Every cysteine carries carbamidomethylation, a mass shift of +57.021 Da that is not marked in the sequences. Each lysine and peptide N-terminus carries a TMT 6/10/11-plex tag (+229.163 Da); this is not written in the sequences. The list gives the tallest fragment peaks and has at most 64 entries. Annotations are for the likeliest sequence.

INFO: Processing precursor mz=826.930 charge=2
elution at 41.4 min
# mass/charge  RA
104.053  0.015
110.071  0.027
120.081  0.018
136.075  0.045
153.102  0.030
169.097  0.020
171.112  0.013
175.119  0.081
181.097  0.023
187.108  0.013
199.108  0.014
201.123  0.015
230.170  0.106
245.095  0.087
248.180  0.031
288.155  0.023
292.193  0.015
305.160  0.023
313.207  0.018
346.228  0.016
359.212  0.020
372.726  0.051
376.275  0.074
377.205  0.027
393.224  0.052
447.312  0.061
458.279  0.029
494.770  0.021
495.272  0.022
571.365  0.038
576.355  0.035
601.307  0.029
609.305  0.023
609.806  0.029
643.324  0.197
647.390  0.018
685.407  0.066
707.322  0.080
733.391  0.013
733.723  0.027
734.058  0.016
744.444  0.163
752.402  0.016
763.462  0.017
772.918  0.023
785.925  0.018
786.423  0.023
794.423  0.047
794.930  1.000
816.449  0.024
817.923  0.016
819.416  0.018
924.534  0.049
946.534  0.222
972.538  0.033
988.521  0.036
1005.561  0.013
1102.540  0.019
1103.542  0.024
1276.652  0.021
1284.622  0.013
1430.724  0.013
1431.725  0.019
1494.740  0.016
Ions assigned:
m/z 175.119: y(1) +R
m/z 393.224: y(3) +AF
m/z 946.534: y(8)
m/z 1276.652: y(11) +SQD
m/z 377.205: b(1) +M[+15.9949]
m/z 707.322: b(4) +SQD
m/z 305.160: y(2)-NH3
m/z 643.324: b(4)-CH4SO
m/z 794.930: prec-CH4SO^2
m/z 817.923: prec-H2O^2
m/z 104.053: Imm-M
m/z 120.081: Imm-F
m/z 230.170: intact tag
Proposed sequence: M[+15.9949]SQDPTLLEAFR (confidence 45%)

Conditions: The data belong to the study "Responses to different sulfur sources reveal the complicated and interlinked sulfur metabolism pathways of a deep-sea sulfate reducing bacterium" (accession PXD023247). Source species: Oceanidesulfovibrio marinus. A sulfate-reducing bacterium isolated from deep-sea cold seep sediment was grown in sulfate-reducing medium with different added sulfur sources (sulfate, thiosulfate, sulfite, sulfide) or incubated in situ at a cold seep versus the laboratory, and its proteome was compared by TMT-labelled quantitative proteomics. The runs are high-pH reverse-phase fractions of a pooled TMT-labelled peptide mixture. The enzyme used for digestion was trypsin. Fragmentation was carried out by HCD, with Q Exactive Plus as the instrument.